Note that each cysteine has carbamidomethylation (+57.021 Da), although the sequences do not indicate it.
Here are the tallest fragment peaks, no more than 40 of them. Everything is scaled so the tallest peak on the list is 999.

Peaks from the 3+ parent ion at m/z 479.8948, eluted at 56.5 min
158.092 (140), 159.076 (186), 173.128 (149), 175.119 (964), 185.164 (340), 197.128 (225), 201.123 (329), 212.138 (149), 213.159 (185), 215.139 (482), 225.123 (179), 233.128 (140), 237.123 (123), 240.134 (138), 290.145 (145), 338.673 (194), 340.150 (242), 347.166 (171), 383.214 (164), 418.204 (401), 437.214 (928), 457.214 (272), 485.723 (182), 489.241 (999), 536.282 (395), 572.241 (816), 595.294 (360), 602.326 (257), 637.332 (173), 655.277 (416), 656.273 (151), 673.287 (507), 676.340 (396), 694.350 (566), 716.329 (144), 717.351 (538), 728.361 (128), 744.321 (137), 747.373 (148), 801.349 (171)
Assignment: NRADDTAGTVFDR
Conf.: 0.99
Mods: none | Chemical formula: C58H92N20O23 | Mass error: -1.3 ppm | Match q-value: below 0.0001 | Measured neutral mass: 1436.663 Da | Order taken from the database: N1-D4
Marked peaks: y1-NH3 158.092, int GT 159.076, int TV-CO 173.128, y1 175.119, int TV 201.123, y2 290.145, y6-H2O++ 338.673, y3 437.214, b4 457.214, y4 536.282, b5 572.241, y5 637.332, b6-H2O 655.277, b6 673.287, y6-H2O 676.340, y6 694.350, a7 716.329, b7 744.321, y7-H2O 747.373, b8 801.349

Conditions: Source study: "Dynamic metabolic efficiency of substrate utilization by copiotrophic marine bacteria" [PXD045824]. The study covers Alteromonas macleodii and Ruegeria pomeroyi DSS-3. Conditions of this sample: strain: DSS-3; material: cells; medium: acetate. Enzymatic digestion was performed using trypsin. The instrument in this experiment was Orbitrap Fusion.